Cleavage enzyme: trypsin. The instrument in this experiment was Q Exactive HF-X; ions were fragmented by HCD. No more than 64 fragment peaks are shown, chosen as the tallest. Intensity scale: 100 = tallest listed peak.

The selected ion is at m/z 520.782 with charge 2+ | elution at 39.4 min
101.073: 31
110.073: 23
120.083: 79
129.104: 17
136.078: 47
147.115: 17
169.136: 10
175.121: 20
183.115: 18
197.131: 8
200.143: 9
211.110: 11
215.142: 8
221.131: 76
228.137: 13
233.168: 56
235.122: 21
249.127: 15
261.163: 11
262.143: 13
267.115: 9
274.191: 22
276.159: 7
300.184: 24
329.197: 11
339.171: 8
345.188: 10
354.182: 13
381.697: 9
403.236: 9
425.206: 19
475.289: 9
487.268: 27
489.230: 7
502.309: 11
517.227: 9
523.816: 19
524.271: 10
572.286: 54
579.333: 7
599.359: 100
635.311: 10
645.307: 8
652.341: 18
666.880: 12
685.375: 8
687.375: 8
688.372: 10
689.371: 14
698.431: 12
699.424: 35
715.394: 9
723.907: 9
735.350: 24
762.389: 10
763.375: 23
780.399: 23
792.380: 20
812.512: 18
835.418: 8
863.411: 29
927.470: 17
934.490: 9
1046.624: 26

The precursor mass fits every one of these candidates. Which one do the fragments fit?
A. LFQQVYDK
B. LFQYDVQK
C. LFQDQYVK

Result: A, LFQQVYDK.

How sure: 99%
Assignments:
* 147.115 = y1+
* 262.143 = y2+
* 425.206 = y3+
* 652.341 = y5+
* 780.399 = y6+
* 927.470 = y7+
* 261.163 = b2+
* 129.104 = y1-H2O+
* 635.311 = y5-NH3+
* 763.375 = y6-NH3+
* 381.697 = y6-H2O++
* 762.389 = b6-NH3+
* 233.168 = a2+
* 101.073 = imm Q
* 120.083 = imm F
* 136.078 = imm Y
Likely co-fragmented peptide: LNGTQPHIVIGTPGR (3+), giving y1+ 175.121, b2+ 228.137, y3+ 329.197, y5+ 487.268, y7+ 699.424, y8+ 812.512, y10+ 1046.624